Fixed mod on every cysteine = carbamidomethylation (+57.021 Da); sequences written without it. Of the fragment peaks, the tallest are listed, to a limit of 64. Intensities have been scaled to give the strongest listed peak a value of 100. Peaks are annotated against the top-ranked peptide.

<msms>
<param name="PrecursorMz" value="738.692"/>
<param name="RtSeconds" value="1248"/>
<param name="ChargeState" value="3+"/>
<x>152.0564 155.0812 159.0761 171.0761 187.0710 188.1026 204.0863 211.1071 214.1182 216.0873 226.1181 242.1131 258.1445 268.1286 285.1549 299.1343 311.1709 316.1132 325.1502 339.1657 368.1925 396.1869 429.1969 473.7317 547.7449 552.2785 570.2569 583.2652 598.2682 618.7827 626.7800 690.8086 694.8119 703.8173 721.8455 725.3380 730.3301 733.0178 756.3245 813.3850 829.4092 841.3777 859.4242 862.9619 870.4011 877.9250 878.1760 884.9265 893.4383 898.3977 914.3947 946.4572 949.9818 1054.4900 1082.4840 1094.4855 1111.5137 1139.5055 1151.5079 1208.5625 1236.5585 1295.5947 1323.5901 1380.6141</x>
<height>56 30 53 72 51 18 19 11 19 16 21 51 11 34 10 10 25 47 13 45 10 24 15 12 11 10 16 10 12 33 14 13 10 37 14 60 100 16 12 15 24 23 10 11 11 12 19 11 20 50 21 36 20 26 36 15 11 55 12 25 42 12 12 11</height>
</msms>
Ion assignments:
ion	m/z
y7+	859.4242
y8+	946.4572
y8++	473.7317
y13++	721.8455
y15++	829.4092
y16++	893.4383
y17++	949.9818
b2+	187.0710
b3+	316.1132
b4+	429.1969
y2-NH3+	258.1445
y16-NH3++	884.9265
a2+	159.0761
parent-NH3+++	733.0178
Top hit: DAELQSKPQDGVSNNNEIQK - 0.90
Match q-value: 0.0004
Residues the ladder does not order: D1-A2, S6-K7, P8-V12, N14-K20

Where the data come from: Digestion protease: trypsin. The technique used to fragment the peptides was HCD.